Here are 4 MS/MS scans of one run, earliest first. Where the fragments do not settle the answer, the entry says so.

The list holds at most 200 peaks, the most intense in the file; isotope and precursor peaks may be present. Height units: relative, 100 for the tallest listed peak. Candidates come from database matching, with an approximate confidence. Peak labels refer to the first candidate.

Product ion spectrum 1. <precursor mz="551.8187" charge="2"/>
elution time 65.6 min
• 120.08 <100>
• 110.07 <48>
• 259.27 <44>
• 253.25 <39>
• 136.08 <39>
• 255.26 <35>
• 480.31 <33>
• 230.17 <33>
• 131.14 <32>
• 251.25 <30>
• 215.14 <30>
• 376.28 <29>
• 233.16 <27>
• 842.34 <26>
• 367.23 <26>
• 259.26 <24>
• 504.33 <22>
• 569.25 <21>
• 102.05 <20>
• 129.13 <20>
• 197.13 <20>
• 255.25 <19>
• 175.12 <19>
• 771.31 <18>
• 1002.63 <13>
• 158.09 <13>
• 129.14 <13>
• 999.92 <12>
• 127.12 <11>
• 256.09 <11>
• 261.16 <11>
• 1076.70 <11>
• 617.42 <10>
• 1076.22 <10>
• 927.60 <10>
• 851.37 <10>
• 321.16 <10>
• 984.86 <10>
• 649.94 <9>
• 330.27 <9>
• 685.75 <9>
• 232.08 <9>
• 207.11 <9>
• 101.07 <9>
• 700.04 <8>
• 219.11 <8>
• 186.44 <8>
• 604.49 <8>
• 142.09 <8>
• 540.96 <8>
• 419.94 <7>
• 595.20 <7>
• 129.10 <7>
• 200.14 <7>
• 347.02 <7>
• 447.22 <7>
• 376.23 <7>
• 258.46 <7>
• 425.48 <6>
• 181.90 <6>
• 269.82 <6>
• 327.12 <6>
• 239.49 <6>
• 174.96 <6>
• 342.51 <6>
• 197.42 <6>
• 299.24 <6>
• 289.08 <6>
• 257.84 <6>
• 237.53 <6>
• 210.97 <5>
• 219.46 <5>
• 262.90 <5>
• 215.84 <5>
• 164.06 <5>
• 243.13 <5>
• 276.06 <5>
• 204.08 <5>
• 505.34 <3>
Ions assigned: no ion series assigned
Putative peptide: unassigned
Precursor neutral mass: 1101.623 Da

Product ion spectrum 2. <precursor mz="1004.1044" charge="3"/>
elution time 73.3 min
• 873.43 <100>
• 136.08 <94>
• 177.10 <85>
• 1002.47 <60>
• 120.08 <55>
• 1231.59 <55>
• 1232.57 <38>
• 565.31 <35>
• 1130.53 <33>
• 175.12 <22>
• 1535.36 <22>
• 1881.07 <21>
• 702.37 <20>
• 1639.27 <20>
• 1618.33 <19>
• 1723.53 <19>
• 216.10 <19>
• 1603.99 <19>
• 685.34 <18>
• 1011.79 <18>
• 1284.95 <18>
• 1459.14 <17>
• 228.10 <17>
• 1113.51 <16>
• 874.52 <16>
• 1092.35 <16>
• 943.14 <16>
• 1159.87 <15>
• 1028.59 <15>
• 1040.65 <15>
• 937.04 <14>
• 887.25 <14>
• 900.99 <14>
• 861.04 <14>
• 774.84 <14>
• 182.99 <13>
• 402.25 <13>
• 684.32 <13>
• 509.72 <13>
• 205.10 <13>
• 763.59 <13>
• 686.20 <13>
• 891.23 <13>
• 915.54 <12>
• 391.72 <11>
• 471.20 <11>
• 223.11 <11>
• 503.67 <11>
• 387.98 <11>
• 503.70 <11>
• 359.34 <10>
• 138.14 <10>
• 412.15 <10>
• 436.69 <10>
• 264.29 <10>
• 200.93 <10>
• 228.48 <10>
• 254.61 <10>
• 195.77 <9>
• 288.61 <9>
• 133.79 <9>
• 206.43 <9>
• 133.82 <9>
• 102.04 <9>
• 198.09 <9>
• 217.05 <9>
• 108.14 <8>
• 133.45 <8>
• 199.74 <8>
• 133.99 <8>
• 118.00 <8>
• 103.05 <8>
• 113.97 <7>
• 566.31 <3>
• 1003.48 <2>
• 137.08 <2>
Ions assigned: 175.12 [y1], 402.25 [y3], 565.31 [y4], 702.37 [y5], 873.43 [y8], 1002.47 [y9], 1130.53 [y10], 1231.59 [y11], 205.10 [b2], 685.34 [y5-NH3], 1113.51 [y10-NH3], 177.10 [a2], 198.09 [int(NT-H2O)], 216.10 [int(NT)], 120.08 [immonium F], 136.08 [immonium Y], 137.08 [immonium Y iso1], 1003.48 [y9 iso1]
Putative peptide: GFGNTSGGYSQSSGSYNQTQEGGGHYNLR
Certainty: 0.90
Molecular formula: C125H180N40O48 | Calculated monoisotopic mass: 3009.2874 Da | Precursor neutral mass: 3009.291 Da

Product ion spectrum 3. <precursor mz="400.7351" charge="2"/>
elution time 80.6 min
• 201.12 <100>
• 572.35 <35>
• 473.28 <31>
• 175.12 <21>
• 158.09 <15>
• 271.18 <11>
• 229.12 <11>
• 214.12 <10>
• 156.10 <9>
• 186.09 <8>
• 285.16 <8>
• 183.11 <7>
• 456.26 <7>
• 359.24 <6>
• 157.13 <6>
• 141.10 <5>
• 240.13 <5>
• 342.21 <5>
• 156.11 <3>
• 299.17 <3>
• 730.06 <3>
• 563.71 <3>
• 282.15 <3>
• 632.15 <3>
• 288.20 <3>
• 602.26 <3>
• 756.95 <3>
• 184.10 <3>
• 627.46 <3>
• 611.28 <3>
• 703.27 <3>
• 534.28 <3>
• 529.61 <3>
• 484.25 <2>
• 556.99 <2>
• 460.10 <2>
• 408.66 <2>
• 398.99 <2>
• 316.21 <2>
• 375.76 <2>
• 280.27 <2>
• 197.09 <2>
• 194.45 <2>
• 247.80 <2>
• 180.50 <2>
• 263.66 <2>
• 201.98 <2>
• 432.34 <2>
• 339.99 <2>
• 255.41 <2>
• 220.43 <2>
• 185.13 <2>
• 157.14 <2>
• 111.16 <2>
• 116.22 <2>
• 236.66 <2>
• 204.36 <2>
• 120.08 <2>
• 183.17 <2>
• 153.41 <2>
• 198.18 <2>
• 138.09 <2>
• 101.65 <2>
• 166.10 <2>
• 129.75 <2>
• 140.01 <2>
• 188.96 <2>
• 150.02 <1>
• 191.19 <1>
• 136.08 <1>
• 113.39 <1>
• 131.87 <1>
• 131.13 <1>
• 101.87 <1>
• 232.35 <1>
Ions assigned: 175.12 [y1], 288.20 [y2], 359.24 [y3], 473.28 [y4], 572.35 [y5], 229.12 [b2], 158.09 [y1-NH3], 271.18 [y2-NH3], 342.21 [y3-NH3], 456.26 [y4-NH3], 201.12 [a2], 157.13 [int(AL-CO)], 185.13 [int(AL)], 186.09 [int(NA)], 214.12 [int(VN)], 285.16 [int(VNA)], 299.17 [int(NAL)]
Putative peptide: DLVNALR
Certainty: 0.85
Molecular formula: C34H61N11O11 | Calculated monoisotopic mass: 799.4552 Da | Precursor neutral mass: 799.456 Da

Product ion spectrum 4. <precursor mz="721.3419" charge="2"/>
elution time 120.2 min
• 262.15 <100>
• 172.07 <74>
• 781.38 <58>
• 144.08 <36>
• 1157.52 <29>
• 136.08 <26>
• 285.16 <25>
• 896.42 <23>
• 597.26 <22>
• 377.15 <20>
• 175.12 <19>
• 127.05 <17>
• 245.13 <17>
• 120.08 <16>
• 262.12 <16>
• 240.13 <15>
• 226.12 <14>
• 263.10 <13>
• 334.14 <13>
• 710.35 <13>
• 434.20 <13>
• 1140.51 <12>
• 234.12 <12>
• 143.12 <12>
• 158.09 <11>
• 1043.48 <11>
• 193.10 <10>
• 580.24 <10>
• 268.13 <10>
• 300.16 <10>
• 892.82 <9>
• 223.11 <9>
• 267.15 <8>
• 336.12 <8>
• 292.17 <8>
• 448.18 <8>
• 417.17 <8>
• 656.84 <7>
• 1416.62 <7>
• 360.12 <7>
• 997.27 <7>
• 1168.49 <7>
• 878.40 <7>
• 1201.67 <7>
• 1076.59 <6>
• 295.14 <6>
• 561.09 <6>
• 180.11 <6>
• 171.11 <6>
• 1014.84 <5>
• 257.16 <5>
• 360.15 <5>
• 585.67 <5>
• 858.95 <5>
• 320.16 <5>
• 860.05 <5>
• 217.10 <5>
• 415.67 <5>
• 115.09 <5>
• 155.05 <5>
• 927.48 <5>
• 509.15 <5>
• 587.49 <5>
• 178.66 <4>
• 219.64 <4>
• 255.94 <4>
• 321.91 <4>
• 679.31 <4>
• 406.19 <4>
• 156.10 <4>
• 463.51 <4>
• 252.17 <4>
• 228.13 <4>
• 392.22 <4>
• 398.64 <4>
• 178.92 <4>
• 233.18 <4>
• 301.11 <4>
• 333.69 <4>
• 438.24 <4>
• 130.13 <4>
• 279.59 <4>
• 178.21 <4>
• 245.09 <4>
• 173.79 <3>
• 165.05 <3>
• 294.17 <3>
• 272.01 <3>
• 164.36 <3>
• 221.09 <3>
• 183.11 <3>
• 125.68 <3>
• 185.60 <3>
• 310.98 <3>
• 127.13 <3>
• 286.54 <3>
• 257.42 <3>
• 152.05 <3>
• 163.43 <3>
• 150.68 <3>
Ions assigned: 175.12 [y1], 262.15 [y2], 434.20 [y4], 597.26 [y5], 710.35 [y6], 781.38 [y7], 896.42 [y8], 1043.48 [y9], 1157.52 [y10], 172.07 [b2], 285.16 [b3], 158.09 [y1-NH3], 245.13 [y2-NH3], 360.15 [y3-NH3], 417.17 [y4-NH3], 580.24 [y5-NH3], 878.40 [y8-H2O], 155.05 [b2-NH3], 267.15 [b3-H2O], 268.13 [b3-NH3], 144.08 [a2], 257.16 [a3], 143.12 [int(GI-CO)], 171.11 [int(GI)], 193.10 [int(YG-CO)], 221.09 [int(YG)], 228.13 [int(IN)], 234.12 [int(NF-CO)], 262.12 [int(NF)], 263.10 [int(FD)], 300.16 [int(DAL)], 334.14 [int(FDA)], 336.12 [int(YGD)], 377.15 [int(NFD)], 448.18 [int(NFDA)], 120.08 [immonium F], 136.08 [immonium Y]
Putative peptide: NGINFDALYGDSR
Certainty: 0.99
Molecular formula: C62H92N18O22 | Calculated monoisotopic mass: 1440.6634 Da | Precursor neutral mass: 1440.669 Da

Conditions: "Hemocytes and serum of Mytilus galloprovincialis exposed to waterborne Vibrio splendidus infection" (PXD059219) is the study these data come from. Biological source: Mytilus galloprovincialis. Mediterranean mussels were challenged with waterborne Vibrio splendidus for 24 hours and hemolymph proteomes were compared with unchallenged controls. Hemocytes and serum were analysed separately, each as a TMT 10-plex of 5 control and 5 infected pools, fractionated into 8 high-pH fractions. Sample details: run type: fraction series; material: hemocytes; tmt mix: 5 control and 5 Vibrio splendidus infected pools; fraction: high pH fraction 2. The sample was digested using trypsin. MS used: LTQ Orbitrap Elite.